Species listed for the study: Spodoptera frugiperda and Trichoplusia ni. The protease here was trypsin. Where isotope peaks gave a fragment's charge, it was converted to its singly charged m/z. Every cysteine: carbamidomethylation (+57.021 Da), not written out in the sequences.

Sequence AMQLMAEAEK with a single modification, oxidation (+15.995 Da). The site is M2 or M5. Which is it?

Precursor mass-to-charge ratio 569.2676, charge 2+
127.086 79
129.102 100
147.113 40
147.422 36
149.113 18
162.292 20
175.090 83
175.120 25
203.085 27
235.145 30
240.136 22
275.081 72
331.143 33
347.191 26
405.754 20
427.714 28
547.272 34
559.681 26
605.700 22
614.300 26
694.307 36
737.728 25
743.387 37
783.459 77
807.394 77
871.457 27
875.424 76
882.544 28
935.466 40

AMQLM[Oxidation]AEAEK, modified at M5. b2 at 203.085, y6 at 694.307 and y7 at 807.394 can be matched with the modification on M5, but not with it on M2.

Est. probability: 99%
Labelled peaks:
147.113,y1
347.191,y3
547.272,y5
694.307,y6
807.394,y7
203.085,b2
331.143,b3
129.102,y1-H2O
871.457,y8-CH4SO
175.090,a2